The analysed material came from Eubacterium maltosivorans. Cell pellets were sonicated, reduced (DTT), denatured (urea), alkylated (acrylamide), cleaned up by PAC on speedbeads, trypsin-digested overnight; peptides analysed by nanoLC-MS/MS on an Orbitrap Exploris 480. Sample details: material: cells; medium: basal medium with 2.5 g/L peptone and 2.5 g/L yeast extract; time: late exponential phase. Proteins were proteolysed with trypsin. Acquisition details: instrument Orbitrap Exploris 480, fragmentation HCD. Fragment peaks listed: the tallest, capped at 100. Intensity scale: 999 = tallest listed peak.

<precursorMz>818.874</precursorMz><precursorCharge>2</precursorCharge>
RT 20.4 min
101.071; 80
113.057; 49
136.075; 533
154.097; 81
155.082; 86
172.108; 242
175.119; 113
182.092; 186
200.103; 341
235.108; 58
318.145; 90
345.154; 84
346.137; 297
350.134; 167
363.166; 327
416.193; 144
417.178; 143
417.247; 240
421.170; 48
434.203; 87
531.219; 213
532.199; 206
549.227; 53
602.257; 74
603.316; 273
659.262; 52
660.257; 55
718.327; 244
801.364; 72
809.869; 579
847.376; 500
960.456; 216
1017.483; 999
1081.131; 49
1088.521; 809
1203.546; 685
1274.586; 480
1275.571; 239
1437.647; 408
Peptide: QAYADAGLEDADIER
Confidence: 0.99
Not ruled out: none
Mods: none
Elemental formula: C68H105N19O28
Calculated monoisotopic mass: 1635.7376 Da
Explained intensity: 93%
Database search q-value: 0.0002
Neutral mass: 1635.733 Da
Order not shown by the fragments: Q1-A2, A11-D12, I13-E14
Identified fragments: y9+ 1017.483 | y10+ 1088.521 | y11+ 1203.546 | precursor-H2O++ 809.869 | immonium Y 136.075 | y7+ 847.376 | y12+ 1274.586 | y13+ 1437.647 | b2+ 200.103 | b3+ 363.166 | b3-NH3+ 346.137 | y5+ 603.316 | y6+ 718.327 | a2+ 172.108 | y3+ 417.247 | y8+ 960.456 | b5-H2O+ 531.219 | b5-NH3+ 532.199 | b2-H2O+ 182.092 | int. YAD 350.134 | b4-H2O+ 416.193 | b4-NH3+ 417.178 | y1+ 175.119 | b4+ 434.203 | b3-H2O+ 345.154 | a1+ 101.071 | b6-H2O+ 602.257 | int. AY 235.108 | b7-NH3+ 660.257 | b5+ 549.227 | int. AYAD 421.170